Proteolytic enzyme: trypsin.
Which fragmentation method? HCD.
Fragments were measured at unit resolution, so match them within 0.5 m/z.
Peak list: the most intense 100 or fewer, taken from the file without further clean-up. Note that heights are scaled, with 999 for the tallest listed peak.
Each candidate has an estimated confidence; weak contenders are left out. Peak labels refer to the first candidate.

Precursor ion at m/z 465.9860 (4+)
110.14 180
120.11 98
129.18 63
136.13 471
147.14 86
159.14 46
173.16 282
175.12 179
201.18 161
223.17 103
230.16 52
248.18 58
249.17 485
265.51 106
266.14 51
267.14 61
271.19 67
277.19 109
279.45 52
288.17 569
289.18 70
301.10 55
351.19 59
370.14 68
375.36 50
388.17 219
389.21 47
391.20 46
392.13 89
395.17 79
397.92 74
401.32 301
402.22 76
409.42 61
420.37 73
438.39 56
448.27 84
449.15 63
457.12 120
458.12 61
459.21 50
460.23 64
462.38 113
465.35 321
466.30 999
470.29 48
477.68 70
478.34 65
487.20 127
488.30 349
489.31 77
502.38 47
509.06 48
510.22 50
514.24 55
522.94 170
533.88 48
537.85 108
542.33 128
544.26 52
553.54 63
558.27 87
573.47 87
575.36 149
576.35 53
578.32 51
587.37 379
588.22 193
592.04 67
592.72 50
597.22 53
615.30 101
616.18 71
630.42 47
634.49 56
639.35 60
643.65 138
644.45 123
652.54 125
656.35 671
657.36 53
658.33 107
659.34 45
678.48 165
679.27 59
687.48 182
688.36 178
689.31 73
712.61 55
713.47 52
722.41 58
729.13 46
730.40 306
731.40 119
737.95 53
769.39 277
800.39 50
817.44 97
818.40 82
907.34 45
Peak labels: 175.12 = y1 +R; 288.17 = y2 +L; 401.32 = y3 +L; 488.30 = y4 +S; 575.36 = y5 +S; 817.44 = y7 +EL; 409.42 = y7²⁺; 477.68 = y8²⁺ +H; 542.33 = y9²⁺ +E; 652.54 = y11²⁺ +GY; 388.17 = b3 +SYH; 487.20 = b4 +V; 558.27 = b5 +A; 615.30 = b6 +G; 907.34 = b8 +YE; 522.94 = b9²⁺ +H; 587.37 = b10²⁺ +E; 687.48 = b12²⁺ +LS; 271.19 = y2-NH3; 470.29 = y4-H2O; 800.39 = y7-NH3; 370.14 = b3-H2O; 597.22 = b6-H2O; 578.32 = b10-H2O²⁺; 110.14 = immonium H; 136.13 = immonium Y; 389.21 = b3+i; 402.22 = y3+i; 489.31 = y4+i; 576.35 = y5+i
Top candidate: SYHVAGYEHELSSLLR
Probability: 0.99
Modifications: none
Formula: C83H125N23O26
Theoretical neutral mass: 1859.9166 Da
Error: -0.9 ppm
Matched intensity: 36%
Bond coverage: 13 of 15